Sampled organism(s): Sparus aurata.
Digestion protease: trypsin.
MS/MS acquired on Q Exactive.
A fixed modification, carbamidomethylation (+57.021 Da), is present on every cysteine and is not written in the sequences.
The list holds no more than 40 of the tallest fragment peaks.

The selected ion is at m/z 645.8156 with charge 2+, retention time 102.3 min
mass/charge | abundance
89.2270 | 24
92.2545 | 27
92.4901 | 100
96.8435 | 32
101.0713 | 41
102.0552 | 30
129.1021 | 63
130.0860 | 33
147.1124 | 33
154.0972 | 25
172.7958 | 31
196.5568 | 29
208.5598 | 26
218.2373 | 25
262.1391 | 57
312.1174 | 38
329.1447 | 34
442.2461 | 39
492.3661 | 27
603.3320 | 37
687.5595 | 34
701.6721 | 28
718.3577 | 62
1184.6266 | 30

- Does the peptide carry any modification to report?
  The answer is no.

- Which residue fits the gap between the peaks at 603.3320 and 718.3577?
  The residue matching the gap of 115.0257 is aspartate (D), residue mass 115.0269.

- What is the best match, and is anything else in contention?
  QAEMLDDLLDK 0.99

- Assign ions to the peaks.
  147.1124: y1 | 262.1391: y2 | 603.3320: y5 | 718.3577: y6 | 329.1447: b3 | 129.1021: y1-H2O | 130.0860: y1-NH3 | 312.1174: b3-NH3 | 101.0713: a1 | 102.0552: immonium E

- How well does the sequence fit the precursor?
  Calc. m/z 645.8159, error -0.5 ppm.

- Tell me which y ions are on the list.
  y1, y2, y5 and y6.

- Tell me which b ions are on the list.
  b3.

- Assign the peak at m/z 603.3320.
  The peak at m/z 603.3320 is y5: the last 5 residues (DLLDK), charge 1+.